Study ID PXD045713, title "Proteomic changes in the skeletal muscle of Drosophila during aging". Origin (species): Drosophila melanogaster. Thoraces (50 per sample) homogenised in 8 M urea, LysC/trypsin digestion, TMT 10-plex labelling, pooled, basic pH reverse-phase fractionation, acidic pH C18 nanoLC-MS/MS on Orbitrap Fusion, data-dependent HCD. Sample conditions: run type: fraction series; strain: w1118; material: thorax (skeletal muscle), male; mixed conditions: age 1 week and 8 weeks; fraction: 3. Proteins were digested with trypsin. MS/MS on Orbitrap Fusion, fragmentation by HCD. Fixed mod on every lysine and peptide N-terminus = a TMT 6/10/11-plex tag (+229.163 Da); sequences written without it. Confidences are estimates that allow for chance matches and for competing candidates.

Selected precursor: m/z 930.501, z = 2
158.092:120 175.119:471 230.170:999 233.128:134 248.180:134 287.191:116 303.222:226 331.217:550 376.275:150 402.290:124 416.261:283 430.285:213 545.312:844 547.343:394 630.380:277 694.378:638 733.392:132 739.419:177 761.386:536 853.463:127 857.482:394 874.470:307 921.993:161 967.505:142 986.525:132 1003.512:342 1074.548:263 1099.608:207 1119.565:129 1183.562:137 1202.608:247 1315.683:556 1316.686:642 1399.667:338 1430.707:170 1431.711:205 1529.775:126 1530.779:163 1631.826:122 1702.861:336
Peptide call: TVDSELEAQIEQLR 0.99
Chemical formula: C76[13C]4H135N20[15N]O29
Theoretical neutral mass: 1858.9839 Da
Share of listed intensity explained: 70%
Backbone bonds with an ion: 11 of 13
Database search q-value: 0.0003
Protein: Arfaptin (Arfip, Q9VGQ8)
Location: 138-151
Organism: Drosophila melanogaster
Residues whose order the peaks leave open: S4-E5, Q12-L13
Annotated peaks: {"158.092": "y1-NH3", "175.119": "y1", "230.170": "whole tag", "303.222": "a1", "331.217": "b1", "402.290": "a2", "416.261": "y3", "430.285": "b2", "545.312": "b3", "733.392": "a5", "761.386": "b5", "857.482": "y7", "874.470": "b6", "986.525": "y8", "1003.512": "b7", "1074.548": "b8", "1099.608": "y9", "1202.608": "b9", "1315.683": "b10", "1316.686": "b10 iso1", "1430.707": "y12", "1431.711": "y12 iso1", "1529.775": "y13", "1530.779": "y13 iso1"}